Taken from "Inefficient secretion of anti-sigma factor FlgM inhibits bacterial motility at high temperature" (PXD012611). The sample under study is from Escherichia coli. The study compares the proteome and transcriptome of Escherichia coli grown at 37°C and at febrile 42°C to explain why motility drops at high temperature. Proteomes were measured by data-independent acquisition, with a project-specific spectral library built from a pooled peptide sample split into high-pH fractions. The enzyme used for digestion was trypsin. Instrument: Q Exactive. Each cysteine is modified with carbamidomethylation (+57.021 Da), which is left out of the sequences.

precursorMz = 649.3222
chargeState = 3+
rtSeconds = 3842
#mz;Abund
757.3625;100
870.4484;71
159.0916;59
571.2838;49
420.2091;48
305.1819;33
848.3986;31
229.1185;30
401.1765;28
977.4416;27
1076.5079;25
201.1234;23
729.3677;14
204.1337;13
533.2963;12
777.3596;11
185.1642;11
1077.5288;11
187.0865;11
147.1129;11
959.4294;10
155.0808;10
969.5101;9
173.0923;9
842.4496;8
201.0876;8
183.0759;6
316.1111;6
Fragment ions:
147.1129,y(1)
204.1337,y(2)
305.1819,y(3)
420.2091,y(4)
533.2963,y(5)
777.3596,y(7)
848.3986,y(8)
977.4416,y(9)
1076.5079,y(10)
401.1765,b(3)
571.2838,b(5)
757.3625,b(6)
870.4484,b(7)
969.5101,b(8)
959.4294,y(9)-H2O
729.3677,a(6)
842.4496,a(7)
173.0923,int EA-CO
183.0759,int EA-H2O
201.0876,int EA
201.1234,int VE-CO
229.1185,int VE
316.1111,int AED
159.0916,immonium W
What it could be: {"REN[Deamidated]GLWIVEAEDIDTGK": 0.98}
Molecular formula: C84H132N22O31 | Precursor error: +1.0 ppm | Explained intensity: 94% | Backbone bonds with an ion: 12 of 16 | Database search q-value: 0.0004 | From protein: Aerobic glycerol-3-phosphate dehydrogenase (glpD, P13035) | Observed mass: 1944.945 Da | Order not fixed by the main ion series: R1-N3, G4-L5, E11-D12